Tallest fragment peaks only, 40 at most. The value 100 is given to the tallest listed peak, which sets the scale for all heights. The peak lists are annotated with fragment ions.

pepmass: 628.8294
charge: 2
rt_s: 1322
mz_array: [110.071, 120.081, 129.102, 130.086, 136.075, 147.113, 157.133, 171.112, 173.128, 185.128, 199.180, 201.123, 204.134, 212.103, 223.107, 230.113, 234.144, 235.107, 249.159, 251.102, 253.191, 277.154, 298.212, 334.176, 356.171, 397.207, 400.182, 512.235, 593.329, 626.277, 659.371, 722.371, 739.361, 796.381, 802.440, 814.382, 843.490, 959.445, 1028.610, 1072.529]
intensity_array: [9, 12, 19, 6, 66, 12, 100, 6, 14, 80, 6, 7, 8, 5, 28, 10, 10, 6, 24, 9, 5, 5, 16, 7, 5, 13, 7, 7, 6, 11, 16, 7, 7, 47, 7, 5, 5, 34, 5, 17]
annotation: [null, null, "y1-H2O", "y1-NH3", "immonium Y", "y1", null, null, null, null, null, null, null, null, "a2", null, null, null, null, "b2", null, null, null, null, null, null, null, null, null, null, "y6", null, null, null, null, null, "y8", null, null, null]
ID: SYYALPNLSTK (90%)
Chemical formula: C58H89N13O18
Mass error: -0.5 ppm
Explained intensity: 24%
Bonds covered: 4 of 10
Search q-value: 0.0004
From protein: DNA polymerase I (polA, B5Y8H3)
Taxon: Coprothermobacter proteolyticus
Observed mass: 1255.644 Da
Order taken from the database: S1-Y2, A4-L5, P6-T10

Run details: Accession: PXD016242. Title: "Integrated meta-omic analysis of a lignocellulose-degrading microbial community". Experimental condition: organism: SEM1b microbial consortium (Ruminiclostridium thermocellum, Coprothermobacter proteolyticus, Methanothermobacter thermautotrophicus and others); material: cells from culture; medium: spruce cellulose medium; time: 18 h. Digest: trypsin. The instrument was Q Exactive, and the fragmentation method was HCD.